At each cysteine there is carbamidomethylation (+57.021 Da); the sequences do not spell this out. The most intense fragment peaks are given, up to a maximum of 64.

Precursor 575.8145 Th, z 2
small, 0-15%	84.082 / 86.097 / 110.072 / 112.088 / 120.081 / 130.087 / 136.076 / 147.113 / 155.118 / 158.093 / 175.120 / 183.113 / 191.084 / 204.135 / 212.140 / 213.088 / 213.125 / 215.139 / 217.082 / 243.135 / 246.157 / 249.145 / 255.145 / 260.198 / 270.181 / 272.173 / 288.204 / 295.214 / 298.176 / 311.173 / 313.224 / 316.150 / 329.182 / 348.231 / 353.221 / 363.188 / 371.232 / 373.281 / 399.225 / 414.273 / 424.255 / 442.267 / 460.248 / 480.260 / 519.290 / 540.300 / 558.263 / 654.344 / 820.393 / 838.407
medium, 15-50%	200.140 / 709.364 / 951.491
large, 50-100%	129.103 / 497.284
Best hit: AKIEPDPGAPR (near certain, 99%)
Modifications: none
Cleavages seen: 7 of 10
Observed mass: 1149.614 Da
Marked peaks:
84.082 immonium K-NH3
86.097 immonium L/I
112.088 immonium R-NH3
158.093 y1-NH3
175.120 y1
183.113 b2-NH3
200.140 b2
213.088 int. PD
215.139 int. IE-CO
243.135 int. IE
249.145 y5 2+
255.145 y2-NH3
272.173 y2
295.214 b3-H2O
313.224 b3
353.221 int. KIE-H2O
371.232 int. KIE
414.273 a4
424.255 b4-H2O
442.267 b4
480.260 y5-NH3
497.284 y5
540.300 y10 2+
654.344 b6
709.364 y7
820.393 y8-H2O
838.407 y8
951.491 y9

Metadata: Taxonomy: Streptomyces rimosus subsp. rimosus. Experimental condition: material: cells. The proteins had been digested by trypsin. Acquired on Q Exactive HF. Fragment m/z values are singly charged equivalents where a charge could be assigned, and as recorded otherwise.